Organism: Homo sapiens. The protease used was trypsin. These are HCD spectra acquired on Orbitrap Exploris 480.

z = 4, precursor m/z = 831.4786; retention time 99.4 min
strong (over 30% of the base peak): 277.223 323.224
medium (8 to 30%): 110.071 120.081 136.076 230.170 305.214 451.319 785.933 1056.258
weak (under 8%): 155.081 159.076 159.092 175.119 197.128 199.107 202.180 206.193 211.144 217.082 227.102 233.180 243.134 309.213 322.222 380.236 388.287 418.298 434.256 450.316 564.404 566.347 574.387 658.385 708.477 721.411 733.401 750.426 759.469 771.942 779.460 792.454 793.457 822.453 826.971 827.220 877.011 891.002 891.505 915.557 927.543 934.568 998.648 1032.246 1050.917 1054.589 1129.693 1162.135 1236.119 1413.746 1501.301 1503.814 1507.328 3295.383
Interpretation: (tmtpro)-EAVEK(tmtpro)EFEPLLNWMK(tmtpro)DK(tmtpro), probability 0.99
Modifications: a TMTpro tag on the N-terminus, a TMTpro tag on K5, a TMTpro tag on K15 and a TMTpro tag on K17
Chemical formula: C128[13C]28H248N26[15N]8O41S
Calculated monoisotopic mass: 3321.8789 Da
Mass error: +1.9 ppm
Matched intensity: 28%
Backbone bonds with an ion: 10 of 16
From protein: Endoplasmin (HSP90B1, P14625)
Observed mass: 3321.885 Da
Identified fragments:
- 120.081: imm. F
- 159.092: imm. W
- 305.214: tag ion
- 434.256: b1
- 451.319: y1
- 566.347: y2
- 658.385: y5++
- 721.411: b7++
- 733.401: b4
- 750.426: internal WMK(tmtpro)
- 771.942: y7++
- 785.933: b8++
- 826.971: precursor-H2O++++
- 827.220: precursor-NH3++++
- 877.011: y9++
- 891.002: b10++
- 891.505: b10++ 13C
- 998.648: y3
- 1129.693: y4